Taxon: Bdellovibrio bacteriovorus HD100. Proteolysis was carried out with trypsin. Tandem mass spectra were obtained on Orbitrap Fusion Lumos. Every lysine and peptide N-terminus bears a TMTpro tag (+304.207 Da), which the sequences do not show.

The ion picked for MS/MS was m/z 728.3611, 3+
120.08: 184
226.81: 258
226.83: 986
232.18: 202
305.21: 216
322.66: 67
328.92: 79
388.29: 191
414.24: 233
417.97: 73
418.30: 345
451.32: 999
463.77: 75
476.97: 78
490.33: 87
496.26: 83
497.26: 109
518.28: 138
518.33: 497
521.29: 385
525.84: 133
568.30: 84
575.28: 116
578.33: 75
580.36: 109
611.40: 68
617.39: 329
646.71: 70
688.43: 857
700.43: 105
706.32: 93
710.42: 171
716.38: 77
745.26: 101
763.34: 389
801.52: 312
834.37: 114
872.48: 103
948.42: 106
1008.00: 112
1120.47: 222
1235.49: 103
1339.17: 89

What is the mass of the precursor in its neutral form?
2182.061 Da, from (m/z − 1.00728) × 3.

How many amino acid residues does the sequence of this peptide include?
18 residues.

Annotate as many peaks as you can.
  575.28 y5
  706.32 y6
  763.34 y7
  834.37 y8
  948.42 y9
  1120.47 y11
  1235.49 y12
  518.33 b2
  617.39 b3
  688.43 b4
  801.52 b5
  490.33 a2
  120.08 F immonium
  305.21 intact tag

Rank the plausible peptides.
NVVALFDGDNAGMEAAER
Probability correct: 99%

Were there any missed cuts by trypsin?
The peptide contains none.

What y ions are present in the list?
y5, y6, y7, y8, y9, y11 and y12.

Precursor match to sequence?
The deviation from the calculated m/z of 728.3623 is -1.6 ppm.